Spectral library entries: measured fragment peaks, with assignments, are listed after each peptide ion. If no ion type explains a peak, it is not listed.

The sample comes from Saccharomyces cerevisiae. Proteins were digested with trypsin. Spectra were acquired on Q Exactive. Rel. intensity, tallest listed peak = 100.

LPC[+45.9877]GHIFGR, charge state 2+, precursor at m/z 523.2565
86.097	100	immonium L/I
110.071	16	immonium H
112.087	2	immonium R-NH3
120.081	38	immonium F
175.119	10	y1
183.149	9	a2
211.144	2	b2
232.139	6	y2
315.179	3	y5++
379.207	12	y3
418.189	3	y7++
466.714	25	y8++
492.290	8	y4
629.347	3	y5
686.375	15	y6
835.366	22	y7
932.418	9	y8
Estimated confidence: confident

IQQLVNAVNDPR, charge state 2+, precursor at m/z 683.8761
101.071	6	immonium Q
175.119	6	y1
213.086	1	int DP
214.154	4	a2
225.123	5	b2-NH3
242.149	23	b2
257.124	5	int QQ
272.171	100	y2
341.216	4	int QLV
353.181	5	b3-NH3
370.206	17	b3
455.298	2	a4
483.291	2	b4
501.237	4	y4
600.306	4	y5
671.342	5	y6
785.385	18	y7
884.456	16	y8
997.538	11	y9
1125.601	13	y10
Estimated confidence: confident